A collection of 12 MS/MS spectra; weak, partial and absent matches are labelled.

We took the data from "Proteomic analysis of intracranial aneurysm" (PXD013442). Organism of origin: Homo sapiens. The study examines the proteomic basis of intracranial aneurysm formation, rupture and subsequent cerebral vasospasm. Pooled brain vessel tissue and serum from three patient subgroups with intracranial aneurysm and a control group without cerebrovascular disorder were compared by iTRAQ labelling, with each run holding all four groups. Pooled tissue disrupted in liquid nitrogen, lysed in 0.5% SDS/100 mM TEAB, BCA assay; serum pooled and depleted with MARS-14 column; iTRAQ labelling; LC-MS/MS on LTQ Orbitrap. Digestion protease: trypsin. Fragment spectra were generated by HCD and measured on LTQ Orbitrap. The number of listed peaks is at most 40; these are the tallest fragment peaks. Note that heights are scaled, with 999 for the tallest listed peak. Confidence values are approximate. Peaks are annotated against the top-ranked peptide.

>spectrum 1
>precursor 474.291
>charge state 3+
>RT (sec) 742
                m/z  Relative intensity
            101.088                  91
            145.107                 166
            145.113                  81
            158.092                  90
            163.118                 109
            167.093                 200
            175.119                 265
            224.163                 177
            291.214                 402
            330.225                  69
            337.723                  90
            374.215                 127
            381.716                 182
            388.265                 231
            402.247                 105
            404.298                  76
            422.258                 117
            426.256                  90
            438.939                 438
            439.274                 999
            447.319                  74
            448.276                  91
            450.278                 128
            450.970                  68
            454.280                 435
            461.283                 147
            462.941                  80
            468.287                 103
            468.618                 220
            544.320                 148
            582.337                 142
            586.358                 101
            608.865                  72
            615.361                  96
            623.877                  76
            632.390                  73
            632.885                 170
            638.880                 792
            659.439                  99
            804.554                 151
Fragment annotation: -
ID: no reliable match

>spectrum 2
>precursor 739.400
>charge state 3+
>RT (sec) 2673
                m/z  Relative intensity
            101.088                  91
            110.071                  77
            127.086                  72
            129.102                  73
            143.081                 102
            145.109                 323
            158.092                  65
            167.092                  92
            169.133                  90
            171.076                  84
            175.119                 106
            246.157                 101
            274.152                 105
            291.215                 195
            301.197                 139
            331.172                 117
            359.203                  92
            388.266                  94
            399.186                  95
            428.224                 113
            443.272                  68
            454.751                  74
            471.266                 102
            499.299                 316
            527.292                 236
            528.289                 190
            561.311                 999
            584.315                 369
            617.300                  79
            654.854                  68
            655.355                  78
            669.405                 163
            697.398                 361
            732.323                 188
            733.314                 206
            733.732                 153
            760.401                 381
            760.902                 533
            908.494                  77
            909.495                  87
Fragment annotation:
- y1 +R, 175.119
- y2 +A, 246.157
- y5 +PAG, 471.266
- y6 +G, 528.289
- y10, 908.494
- y10^2, 454.751
- y12^2 +GR, 561.311
- y16^2, 760.401
- b1 +[+144.1021]-E, 274.152
- b2 +G, 331.172
- b3 +P, 428.224
- b4 +V, 527.292
- b5 +G, 584.315
- b6 +L, 697.398
- b12^2, 654.854
- y1-NH3, 158.092
- a4, 499.299
- a6, 669.405
- internal-P[+15.9949]G-CO, 143.081
- internal-P[+15.9949]G, 171.076
- internal-P[+15.9949]GID, 399.186
- whole tag, 145.109
- b12^2 iso1, 655.355
- y16^2 iso1, 760.902
- y10 iso1, 909.495
ID: [+144.1021]-EGPVGLP[+15.9949]GIDGRP[+15.9949]GPIGPAGAR
Match confidence: 70%

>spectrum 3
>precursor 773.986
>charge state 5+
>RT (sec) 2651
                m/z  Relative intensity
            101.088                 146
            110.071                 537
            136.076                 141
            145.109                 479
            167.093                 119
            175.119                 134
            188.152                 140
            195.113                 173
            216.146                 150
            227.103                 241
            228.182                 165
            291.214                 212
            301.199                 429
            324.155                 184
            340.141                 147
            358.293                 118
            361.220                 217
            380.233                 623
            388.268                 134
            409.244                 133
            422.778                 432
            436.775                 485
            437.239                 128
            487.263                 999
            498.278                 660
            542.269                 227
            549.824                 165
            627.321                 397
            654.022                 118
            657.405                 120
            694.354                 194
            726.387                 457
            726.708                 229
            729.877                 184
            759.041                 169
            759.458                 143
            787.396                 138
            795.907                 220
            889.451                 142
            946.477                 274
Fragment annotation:
- y1 +R, 175.119
- y3 +SV, 361.220
- y4 +H, 498.278
- y5 +E, 627.321
- y6 +V, 726.387
- y7 +Y, 889.451
- y8 +G, 946.477
- y9^2 +H, 542.269
- y14^2, 795.907
- y16^3 +PK[+144.1021], 654.022
- b1 +[+144.1021]-A, 216.146
- b4 +VGD, 487.263
- b5 +K[+144.1021], 759.458
- b5^2, 380.233
- b6^2 +L, 436.775
- b8^2 +PE, 549.824
- b10^2 +C[+57.0215]E, 694.354
- b11^2 +A, 729.877
- b12^2 +D, 787.396
- b17^3, 759.041
- a1, 188.152
- internal-PP, 195.113
- internal-PE, 227.103
- internal-PPE, 324.155
- internal-PPEI, 437.239
- H immonium, 110.071
- Y immonium, 136.076
- whole tag, 145.109
ID: [+144.1021]-AVGDK[+144.1021]LPEC[+57.0215]EADDGC[+57.0215]PK[+144.1021]PPEIAHGYVEHSVR picked at isotope +1
Match confidence: 99%
Protein match: Haptoglobin (HP, P00738)

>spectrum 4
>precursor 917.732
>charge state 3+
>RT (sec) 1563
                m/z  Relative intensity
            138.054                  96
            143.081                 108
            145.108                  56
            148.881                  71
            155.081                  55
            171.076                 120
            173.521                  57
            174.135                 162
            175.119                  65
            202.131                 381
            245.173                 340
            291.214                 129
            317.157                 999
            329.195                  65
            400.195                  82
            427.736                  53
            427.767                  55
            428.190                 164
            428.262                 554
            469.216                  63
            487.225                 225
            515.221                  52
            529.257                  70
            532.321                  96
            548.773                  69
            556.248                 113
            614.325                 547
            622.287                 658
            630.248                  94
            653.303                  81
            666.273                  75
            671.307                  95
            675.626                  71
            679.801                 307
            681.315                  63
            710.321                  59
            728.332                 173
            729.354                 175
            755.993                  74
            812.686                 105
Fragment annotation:
- y1 +R, 175.119
- y3 +GP, 329.195
- y4 +V, 428.262
- y6 +GE, 614.325
- y7 +D, 729.354
- y10^2 +RGD, 529.257
- y12^2 +GE, 622.287
- y13^2 +D, 679.801
- b1 +[+144.1021]-G, 202.131
- b2 +D, 317.157
- b4 +P[+15.9949]G, 487.225
- b6 +PS, 671.307
- b7 +G, 728.332
- b4-H2O, 469.216
- b6-H2O, 653.303
- b7-H2O, 710.321
- a1, 174.135
- internal-P[+15.9949]G-CO, 143.081
- internal-GP, 155.081
- internal-P[+15.9949]G, 171.076
- internal-GERG, 400.195
- whole tag, 145.108
ID: [+144.1021]-GDP[+15.9949]GPSGP[+15.9949]P[+15.9949]GPP[+15.9949]GDDGERGDDGEVGPR
Match confidence: 35%
Close rivals: [+144.1021]-GDP[+15.9949]GPSGPP[+15.9949]GP[+15.9949]P[+15.9949]GDDGERGDDGEVGPR 35%

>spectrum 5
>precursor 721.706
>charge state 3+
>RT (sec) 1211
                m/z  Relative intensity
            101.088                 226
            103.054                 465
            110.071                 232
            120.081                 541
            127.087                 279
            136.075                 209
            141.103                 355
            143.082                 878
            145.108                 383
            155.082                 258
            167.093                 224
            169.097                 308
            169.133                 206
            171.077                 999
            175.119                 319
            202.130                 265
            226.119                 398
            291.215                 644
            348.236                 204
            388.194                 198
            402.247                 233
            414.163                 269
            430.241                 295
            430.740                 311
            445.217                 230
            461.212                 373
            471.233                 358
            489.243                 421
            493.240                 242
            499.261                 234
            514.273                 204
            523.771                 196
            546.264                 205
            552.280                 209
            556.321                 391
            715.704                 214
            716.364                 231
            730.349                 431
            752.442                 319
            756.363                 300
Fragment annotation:
- y1 +R, 175.119
- y4 +VGA, 402.247
- y6 +GP, 556.321
- y8 +PV, 752.442
- b3 +[+144.1021]-SGD[+57.0215], 461.212
- p-H2O^3, 715.704
- whole tag, 145.108
ID: [+144.1021]-SGD[+57.0215]RGETGPAGPAGPVGPVGAR
Match confidence: 35%

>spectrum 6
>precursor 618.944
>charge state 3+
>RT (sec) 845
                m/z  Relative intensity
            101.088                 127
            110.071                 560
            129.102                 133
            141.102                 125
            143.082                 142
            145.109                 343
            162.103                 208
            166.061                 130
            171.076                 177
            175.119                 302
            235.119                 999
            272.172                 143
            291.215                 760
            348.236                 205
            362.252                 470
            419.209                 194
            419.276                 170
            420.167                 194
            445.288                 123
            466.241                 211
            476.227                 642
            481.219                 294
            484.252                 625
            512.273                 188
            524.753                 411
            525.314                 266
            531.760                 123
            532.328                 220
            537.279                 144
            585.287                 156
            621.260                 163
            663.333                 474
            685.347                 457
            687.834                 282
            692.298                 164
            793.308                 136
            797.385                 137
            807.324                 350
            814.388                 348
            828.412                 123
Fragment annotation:
- y1 +K[+144.1021], 291.215
- y2 +A, 362.252
- y3 +Y, 525.314
- y4 +C[+57.0215], 685.347
- y5 +E, 814.388
- y6^2 +H, 476.227
- y7^2 +P, 524.753
- b4, 621.260
- b5 +A, 692.298
- b6 +D, 807.324
- internal-AA, 143.082
- internal-PH, 235.119
- H immonium, 110.071
- whole tag, 145.109
ID: [+144.1021]-C[+57.0215]C[+71.0371]AAADPHEC[+57.0215]YAK[+144.1021]
Match confidence: 70%

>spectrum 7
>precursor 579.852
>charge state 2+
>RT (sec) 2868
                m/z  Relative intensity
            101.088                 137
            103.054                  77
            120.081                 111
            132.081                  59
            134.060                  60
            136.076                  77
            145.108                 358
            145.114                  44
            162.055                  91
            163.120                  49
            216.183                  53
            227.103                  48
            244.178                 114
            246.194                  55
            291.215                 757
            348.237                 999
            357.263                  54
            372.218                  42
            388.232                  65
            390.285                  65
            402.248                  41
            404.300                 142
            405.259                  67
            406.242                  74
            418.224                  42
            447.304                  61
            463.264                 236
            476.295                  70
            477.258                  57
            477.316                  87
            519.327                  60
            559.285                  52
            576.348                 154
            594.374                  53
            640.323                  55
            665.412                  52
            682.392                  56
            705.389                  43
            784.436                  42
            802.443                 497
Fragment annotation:
- y1 +K[+144.1021], 291.215
- y2 +G, 348.237
- y3 +N[+0.9840], 463.264
- y4 +L, 576.348
- y5 +E, 705.389
- y6 +P, 802.443
- b1 +[+144.1021]-V, 244.178
- b2 +I, 357.263
- y6-H2O, 784.436
- a1, 216.183
- internal-PE, 227.103
- whole tag, 145.108
ID: [+144.1021]-VIPELN[+0.9840]GK[+144.1021]
Match confidence: 99%
Protein match: Glyceraldehyde-3-phosphate dehydrogenase (GAPDH, P04406)

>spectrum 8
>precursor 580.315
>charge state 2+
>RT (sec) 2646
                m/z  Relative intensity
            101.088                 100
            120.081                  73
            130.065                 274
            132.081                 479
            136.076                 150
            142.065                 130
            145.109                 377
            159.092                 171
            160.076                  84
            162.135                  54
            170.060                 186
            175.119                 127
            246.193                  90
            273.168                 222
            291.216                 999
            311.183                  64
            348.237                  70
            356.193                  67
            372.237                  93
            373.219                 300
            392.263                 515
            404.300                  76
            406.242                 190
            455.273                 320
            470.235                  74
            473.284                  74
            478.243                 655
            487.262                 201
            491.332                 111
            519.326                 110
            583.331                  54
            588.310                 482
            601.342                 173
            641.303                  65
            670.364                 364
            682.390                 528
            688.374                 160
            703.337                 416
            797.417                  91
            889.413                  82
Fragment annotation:
- y1 +K[+144.1021], 291.216
- y2 +D, 406.242
- y3 +I, 519.326
- y4 +Y, 682.390
- y5 +N[+0.9840], 797.417
- b3 +[+144.1021]-FAN[+0.9840], 478.243
- b4 +Y, 641.303
- F immonium, 120.081
- Y immonium, 136.076
- whole tag, 145.109
ID: [+144.1021]-FAN[+0.9840]YIDK[+144.1021]
Match confidence: 99%
Protein match: Vimentin (VIM, P08670)

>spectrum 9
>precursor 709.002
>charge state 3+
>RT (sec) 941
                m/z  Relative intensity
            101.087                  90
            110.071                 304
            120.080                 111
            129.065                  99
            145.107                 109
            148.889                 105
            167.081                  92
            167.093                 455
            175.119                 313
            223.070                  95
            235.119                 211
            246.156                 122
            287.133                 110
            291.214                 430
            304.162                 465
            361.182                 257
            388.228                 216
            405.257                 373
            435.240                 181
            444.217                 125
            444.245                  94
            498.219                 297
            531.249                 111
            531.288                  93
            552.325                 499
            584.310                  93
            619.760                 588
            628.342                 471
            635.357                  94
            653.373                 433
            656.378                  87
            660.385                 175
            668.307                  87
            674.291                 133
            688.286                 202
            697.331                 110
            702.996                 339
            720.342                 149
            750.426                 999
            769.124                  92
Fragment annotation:
- y1 +K[+144.1021], 291.214
- y2 +N, 405.257
- y3 +F, 552.325
- y4 +T, 653.373
- y5 +P, 750.426
- y6^2 +H, 444.245
- y10^2, 720.342
- b1 +[+144.1021]-T, 246.156
- b2 +D, 361.182
- b7^2, 498.219
- b9^2 +QD, 619.760
- b10^2 +H, 688.286
- y2-NH3, 388.228
- y4-H2O, 635.357
- y6-H2O^2, 435.240
- b3-H2O, 444.217
- b4-H2O, 531.249
- b5-H2O, 668.307
- p-H2O^3, 702.996
- internal-HP, 235.119
- H immonium, 110.071
- F immonium, 120.080
- whole tag, 145.107
ID: [+144.1021]-TDTSHH[+57.0215]DQDHPTFNK[+144.1021]
Match confidence: 65%
Close rivals: [+144.1021]-TDTSHHD[+57.0215]QDHPTFNK[+144.1021] 5%

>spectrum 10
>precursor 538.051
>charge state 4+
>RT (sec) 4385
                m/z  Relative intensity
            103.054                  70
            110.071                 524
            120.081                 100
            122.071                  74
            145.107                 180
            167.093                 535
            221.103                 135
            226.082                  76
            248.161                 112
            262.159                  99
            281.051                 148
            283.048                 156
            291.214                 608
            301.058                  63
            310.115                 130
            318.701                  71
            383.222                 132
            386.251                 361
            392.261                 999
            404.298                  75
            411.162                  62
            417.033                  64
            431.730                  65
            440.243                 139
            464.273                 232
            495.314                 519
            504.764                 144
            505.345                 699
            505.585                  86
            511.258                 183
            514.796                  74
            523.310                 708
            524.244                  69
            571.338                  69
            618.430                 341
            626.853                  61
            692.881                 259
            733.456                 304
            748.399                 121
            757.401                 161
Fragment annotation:
- y1 +K[+144.1021], 291.214
- y2 +T, 392.261
- y3 +I, 505.345
- y4 +I, 618.430
- y5 +D, 733.456
- y6^2 +H[+57.0215], 464.273
- y7^2 +T, 514.796
- y8^2 +L, 571.338
- y10^2 +NE, 692.881
- y11^2 +E, 757.401
- b2 +[+144.1021]-LQ, 386.251
- b3 +H, 523.310
- b3^2, 262.159
- b4^2 +L, 318.701
- b5^2 +E, 383.222
- b6^2 +N, 440.243
- b7^2 +E, 504.764
- b11^3, 511.258
- y9-H2O^2, 626.853
- b6-NH3^2, 431.730
- a3, 495.314
- internal-H[+57.0215]D, 310.115
- internal-TH[+57.0215]D, 411.162
- internal-LTH[+57.0215]D, 524.244
- H immonium, 110.071
- whole tag, 145.107
ID: [+144.1021]-LQHLENELTH[+57.0215]DIITK[+144.1021]
Match confidence: 75%

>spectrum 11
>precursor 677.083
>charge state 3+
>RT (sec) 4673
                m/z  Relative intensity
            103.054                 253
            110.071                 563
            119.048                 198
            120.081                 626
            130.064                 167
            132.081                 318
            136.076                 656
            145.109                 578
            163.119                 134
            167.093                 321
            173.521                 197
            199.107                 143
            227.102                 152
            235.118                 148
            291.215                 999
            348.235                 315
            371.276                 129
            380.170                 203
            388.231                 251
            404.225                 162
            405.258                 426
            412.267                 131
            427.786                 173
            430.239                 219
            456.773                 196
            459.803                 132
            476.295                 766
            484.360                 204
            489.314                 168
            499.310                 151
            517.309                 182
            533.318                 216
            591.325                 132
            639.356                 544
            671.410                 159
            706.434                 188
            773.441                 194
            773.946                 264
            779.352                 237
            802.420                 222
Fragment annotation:
- y1 +K[+144.1021], 291.215
- y2 +G, 348.235
- y3 +Q, 476.295
- y4 +G, 533.318
- y6^2 +LK[+144.1021], 459.803
- y11^2, 773.441
- b2 +[+144.1021]-IL, 371.276
- b3 +L, 484.360
- p-NH3^3, 671.410
- whole tag, 145.109
- y11^2 iso1, 773.946
ID: [+144.1021]-ILLAELE[+57.0215]QLK[+144.1021]GQGK[+144.1021]
Match confidence: 35%
Close rivals: [+144.1021]-ILLAE[+57.0215]LEQLK[+144.1021]GQGK[+144.1021] 35%

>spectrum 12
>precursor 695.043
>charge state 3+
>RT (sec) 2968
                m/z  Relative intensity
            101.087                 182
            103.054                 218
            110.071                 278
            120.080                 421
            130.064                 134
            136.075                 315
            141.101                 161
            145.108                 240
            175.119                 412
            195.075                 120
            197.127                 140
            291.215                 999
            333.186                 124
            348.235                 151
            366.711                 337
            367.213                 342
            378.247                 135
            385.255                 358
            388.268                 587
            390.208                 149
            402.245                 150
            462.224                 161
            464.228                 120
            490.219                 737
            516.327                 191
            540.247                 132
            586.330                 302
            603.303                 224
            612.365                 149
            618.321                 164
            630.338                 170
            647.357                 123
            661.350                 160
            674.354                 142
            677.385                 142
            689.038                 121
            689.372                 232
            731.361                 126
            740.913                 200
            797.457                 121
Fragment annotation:
- y1 +R, 175.119
- y3 +PI, 385.255
- y10^2, 612.365
- y12^2 +QE, 740.913
- y13^2 +L, 797.457
- b3 +[+144.1021]-GC[+57.0215]Q, 490.219
- b4 +L, 603.303
- b5 +Q, 731.361
- a3, 462.224
- p-H2O^3, 689.038
- p-NH3^3, 689.372
- whole tag, 145.108
ID: [+144.1021]-GC[+57.0215]QLQEALLQQERPIR
Match confidence: 85%
Protein match: Fibrinogen beta chain (FGB, P02675)